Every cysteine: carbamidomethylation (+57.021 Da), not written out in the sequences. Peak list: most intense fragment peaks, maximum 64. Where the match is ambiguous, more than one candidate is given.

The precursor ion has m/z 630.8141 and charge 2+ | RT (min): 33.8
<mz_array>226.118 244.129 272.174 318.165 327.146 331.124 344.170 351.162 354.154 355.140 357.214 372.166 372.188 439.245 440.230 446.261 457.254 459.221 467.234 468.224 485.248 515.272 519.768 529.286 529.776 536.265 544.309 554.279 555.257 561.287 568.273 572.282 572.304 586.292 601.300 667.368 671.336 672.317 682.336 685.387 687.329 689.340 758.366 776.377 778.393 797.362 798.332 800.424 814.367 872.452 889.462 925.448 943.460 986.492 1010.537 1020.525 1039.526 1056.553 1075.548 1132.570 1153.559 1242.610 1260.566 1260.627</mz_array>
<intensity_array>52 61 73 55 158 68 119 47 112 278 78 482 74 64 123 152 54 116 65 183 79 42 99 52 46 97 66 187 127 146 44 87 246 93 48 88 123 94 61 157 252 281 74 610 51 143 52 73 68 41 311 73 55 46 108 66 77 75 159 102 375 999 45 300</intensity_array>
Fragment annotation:
318.165,y3
446.261,y4
561.287,y5
689.340,y6
776.377,y7
889.462,y8
1075.548,y9
1132.570,y10
372.166,b3
485.248,b4
572.282,b5
943.460,b8
1056.553,b9
586.292,b10²⁺
671.336,y6-H2O
672.317,y6-NH3
758.366,y7-H2O
354.154,b3-H2O
355.140,b3-NH3
467.234,b4-H2O
468.224,b4-NH3
554.279,b5-H2O
555.257,b5-NH3
682.336,b6-H2O
797.362,b7-H2O
798.332,b7-NH3
925.448,b8-H2O
1039.526,b9-NH3
519.768,b9-H2O²⁺
1153.559,b10-H2O
344.170,a3
457.254,a4
1260.627,parent
244.129,int DK
331.124,int SQD
357.214,int DKL
372.188,int QDK
459.221,int SQDK
Candidates, best first:
1. QGWLSQDKLDA	almost certain, 99%
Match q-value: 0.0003
Taxon: Caulobacter vibrioides
Specificity: one end was not made by the enzyme

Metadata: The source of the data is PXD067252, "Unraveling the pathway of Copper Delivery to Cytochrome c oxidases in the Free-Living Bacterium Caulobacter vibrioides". The sample analysed here came from Caulobacter vibrioides NA1000. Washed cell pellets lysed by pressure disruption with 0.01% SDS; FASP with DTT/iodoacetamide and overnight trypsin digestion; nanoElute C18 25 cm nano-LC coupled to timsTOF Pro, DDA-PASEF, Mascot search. The proteins underwent trypsin digestion. Acquired on timsTOF Pro.